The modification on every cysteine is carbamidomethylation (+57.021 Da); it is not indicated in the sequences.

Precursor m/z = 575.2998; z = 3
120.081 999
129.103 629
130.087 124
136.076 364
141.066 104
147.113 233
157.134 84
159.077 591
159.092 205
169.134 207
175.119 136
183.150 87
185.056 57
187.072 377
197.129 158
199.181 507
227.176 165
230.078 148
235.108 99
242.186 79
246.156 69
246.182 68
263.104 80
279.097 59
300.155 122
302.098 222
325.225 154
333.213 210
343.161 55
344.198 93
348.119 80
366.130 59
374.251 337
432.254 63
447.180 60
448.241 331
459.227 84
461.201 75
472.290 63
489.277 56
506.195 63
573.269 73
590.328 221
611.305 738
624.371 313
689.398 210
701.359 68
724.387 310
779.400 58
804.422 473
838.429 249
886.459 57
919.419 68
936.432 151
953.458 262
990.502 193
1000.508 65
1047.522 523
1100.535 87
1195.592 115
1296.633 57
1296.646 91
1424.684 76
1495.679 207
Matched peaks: [(147.113, "y1"), (246.182, "y2"), (333.213, "y3"), (448.241, "y4"), (611.305, "y5"), (724.387, "y6"), (838.429, "y7"), (953.458, "y8"), (1100.535, "y9"), (1296.646, "y11"), (187.072, "b2"), (300.155, "b3"), (624.371, "b6"), (886.459, "b8"), (1000.508, "b9"), (129.103, "y1-18"), (130.087, "y1-17"), (936.432, "y8-17"), (159.077, "a2"), (169.134, "internal PV-28"), (197.129, "internal PV"), (230.078, "internal N[Deamidated]N"), (235.108, "internal FN[Deamidated]-28"), (242.186, "internal LK"), (263.104, "internal FN[Deamidated]"), (279.097, "internal YD"), (325.225, "internal KPV"), (343.161, "internal N[Deamidated]NL"), (344.198, "internal PVF"), (348.119, "internal YDS-18"), (366.130, "internal YDS"), (459.227, "internal PVFN[Deamidated]"), (472.290, "internal KPVF"), (573.269, "internal PVFN[Deamidated]N"), (120.081, "immonium F"), (136.076, "immonium Y")]
Sequence: DALKPVFN[Deamidated]NLYDSVK
Confidence in the match: almost certain, 98%
Lower-ranked matches: none
Modifications: deamidation on N8
Monoisotopic mass: 1722.8829 Da
Precursor error: -3.1 ppm
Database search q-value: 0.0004
Source protein: Ketol-acid reductoisomerase, mitochondrial (SMACR_03111, A0A8S8ZUD5)
Residues: 338-352
Organism: Sordaria macrospora
Precursor neutral mass: 1722.878 Da

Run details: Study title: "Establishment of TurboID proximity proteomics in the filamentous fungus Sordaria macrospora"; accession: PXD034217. Derived from Sordaria macrospora. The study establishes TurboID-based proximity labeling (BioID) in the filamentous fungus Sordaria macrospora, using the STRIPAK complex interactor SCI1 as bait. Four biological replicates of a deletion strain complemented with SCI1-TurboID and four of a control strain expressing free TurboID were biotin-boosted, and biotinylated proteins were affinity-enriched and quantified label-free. Conditions of this sample: material: mycelium; medium: Sordaria Westergaard's medium with 50 nM biotin and 40 mg/L arginine; time: 4 days growth; treatment: biotin boost 10 µM, 30 min; extract: biotin affinity purification (Strep-Tactin). Proteins were subjected to digestion with trypsin. Measured on Q Exactive HF. Multiply charged fragments may be listed at their singly charged m/z, since the data were charge-deconvoluted.